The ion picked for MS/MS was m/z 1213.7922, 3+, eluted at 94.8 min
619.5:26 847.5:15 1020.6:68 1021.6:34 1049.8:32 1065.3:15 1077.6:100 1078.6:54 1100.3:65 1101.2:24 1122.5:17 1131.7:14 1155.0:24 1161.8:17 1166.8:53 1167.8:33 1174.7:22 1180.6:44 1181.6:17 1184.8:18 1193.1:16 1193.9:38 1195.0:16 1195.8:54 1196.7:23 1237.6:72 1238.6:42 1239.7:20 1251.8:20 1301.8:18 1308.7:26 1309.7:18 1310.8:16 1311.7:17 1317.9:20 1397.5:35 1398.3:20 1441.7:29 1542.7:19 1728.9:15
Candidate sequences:
#1 C[Carbamidomethyl]IDGQC[Carbamidomethyl]IC[Carbamidomethyl]DDGFTGED[Carbamidomethyl]C[Carbamidomethyl]SQLAC[Carbamidomethyl]PSDC[Carbamidomethyl]NDQGK (15%)
#2 C[Carbamidomethyl]IDGQC[Carbamidomethyl]IC[Carbamidomethyl]DDGFTGE[Carbamidomethyl]DC[Carbamidomethyl]SQLAC[Carbamidomethyl]PSDC[Carbamidomethyl]NDQGK (10%)
#3 C[Carbamidomethyl]IDGQC[Carbamidomethyl]IC[Carbamidomethyl]DDGFTGEDC[Carbamidomethyl]SQLAC[Carbamidomethyl]PSDC[Carbamidomethyl]ND[Carbamidomethyl]QGK (5%)
#4 C[Carbamidomethyl]IDGQC[Carbamidomethyl]IC[Carbamidomethyl]DDGFTGEDC[Carbamidomethyl]SQLAC[Carbamidomethyl]PSD[Carbamidomethyl]C[Carbamidomethyl]NDQGK (5%)
The peaks do not settle the modification site.
Measured neutral mass: 3638.355 Da
Peak annotations, assuming the first: 1020.6 = y9+; 1180.6 = y10+; 1049.8 = y18++; 1100.3 = y19++; 847.5 = b7+; 1122.5 = b9+; 1237.6 = b10+; 619.5 = b10++; 1441.7 = b12+; 1542.7 = b13+; 1193.1 = y21-H2O++; 1301.8 = b22-H2O++; 1021.6 = y9+ isotope; 1181.6 = y10+ isotope; 1238.6 = b10+ isotope

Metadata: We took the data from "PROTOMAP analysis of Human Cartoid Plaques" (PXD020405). Origin (species): Homo sapiens. Sample conditions: material: carotid atherosclerotic plaque tissue; clinical group: carotid atherosclerosis; method: SDS-PAGE in-gel tryptic digest, label-free LC-MS/MS; fraction: gel band 1. The digestion used trypsin. Ion dissociation was performed by CID. Fragment tolerance: 0.5 m/z.